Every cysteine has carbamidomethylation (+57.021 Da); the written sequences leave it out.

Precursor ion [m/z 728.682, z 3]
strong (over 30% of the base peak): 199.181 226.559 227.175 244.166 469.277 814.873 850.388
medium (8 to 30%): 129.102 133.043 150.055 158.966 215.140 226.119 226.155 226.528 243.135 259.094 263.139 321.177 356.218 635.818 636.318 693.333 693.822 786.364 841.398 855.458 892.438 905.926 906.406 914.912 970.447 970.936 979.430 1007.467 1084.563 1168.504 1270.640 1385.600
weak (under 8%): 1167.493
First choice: LLEEAGGEDGETQKEEPQPK
Estimated probability: 0.99
Chemical formula: C91H146N24O38; Calculated monoisotopic mass: 2183.0230 Da; Share of listed intensity explained: 69%; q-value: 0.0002; Protein match: Coatomer subunit beta (FOMPIDRAFT_1159068, S8FZ77); Precursor neutral mass: 2183.024 Da; Residues whose order the peaks leave open: G7-E8, G10-E11, T12-Q13, K14-E16, P17-Q18, P19-K20
Ion assignments: 129.102 y1-H2O, 199.181 a2, 215.140 int LE-CO, 226.119 int PQ, 226.155 y2-H2O, 227.175 b2, 243.135 int LE, 244.166 y2, 259.094 int EE, 356.218 b3, 469.277 y4, 635.818 y11++, 636.318 y11++ 13C, 693.333 y12++, 786.364 y14++, 814.873 y15++, 850.388 y16++, 855.458 y7, 906.406 y17-NH3++, 914.912 y17++, 970.936 b18++, 979.430 y18++, 1084.563 y9

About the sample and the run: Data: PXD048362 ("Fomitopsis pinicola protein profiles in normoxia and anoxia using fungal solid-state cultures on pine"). The biological material was derived from Fomitopsis pinicola. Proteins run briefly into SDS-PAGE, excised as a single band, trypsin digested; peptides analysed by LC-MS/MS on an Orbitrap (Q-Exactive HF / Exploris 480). Enzyme: trypsin. Data acquired on Orbitrap Exploris 480.